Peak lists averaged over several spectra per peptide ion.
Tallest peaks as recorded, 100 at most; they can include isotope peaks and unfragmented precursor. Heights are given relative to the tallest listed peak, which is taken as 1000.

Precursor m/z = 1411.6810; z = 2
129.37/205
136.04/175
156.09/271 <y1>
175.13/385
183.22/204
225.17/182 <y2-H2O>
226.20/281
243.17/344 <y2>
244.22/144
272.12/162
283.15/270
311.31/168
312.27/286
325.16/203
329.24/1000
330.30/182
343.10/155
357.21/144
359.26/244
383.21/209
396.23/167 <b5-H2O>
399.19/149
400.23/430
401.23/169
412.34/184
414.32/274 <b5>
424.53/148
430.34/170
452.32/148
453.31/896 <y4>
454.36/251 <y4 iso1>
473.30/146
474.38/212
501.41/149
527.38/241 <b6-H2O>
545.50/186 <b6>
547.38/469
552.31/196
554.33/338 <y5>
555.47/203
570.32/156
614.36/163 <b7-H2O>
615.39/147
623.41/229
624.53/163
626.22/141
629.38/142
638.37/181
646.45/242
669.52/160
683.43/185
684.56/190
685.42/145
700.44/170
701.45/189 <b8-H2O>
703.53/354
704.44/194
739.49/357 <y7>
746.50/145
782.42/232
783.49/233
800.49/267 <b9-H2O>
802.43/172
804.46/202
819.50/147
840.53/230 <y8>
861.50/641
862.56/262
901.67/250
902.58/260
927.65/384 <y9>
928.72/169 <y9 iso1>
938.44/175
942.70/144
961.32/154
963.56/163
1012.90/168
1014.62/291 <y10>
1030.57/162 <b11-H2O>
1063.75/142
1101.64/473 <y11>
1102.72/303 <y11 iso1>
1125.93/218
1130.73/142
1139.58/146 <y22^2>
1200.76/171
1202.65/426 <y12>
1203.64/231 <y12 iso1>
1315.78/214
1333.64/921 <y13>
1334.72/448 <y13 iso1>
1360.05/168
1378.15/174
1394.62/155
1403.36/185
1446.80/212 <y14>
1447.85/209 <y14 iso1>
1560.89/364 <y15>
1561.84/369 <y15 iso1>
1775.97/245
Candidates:
1. AALSAMSSVTETLNIMTSSSTGQTPLSH, probability 0.99
Mods: none
Formula: C116H196N32O45S2
Matched intensity: 38%

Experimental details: Species sampled: Zea mays. Peptides were fragmented with HCD. Fragment masses are of low resolution, good to about 0.5 m/z.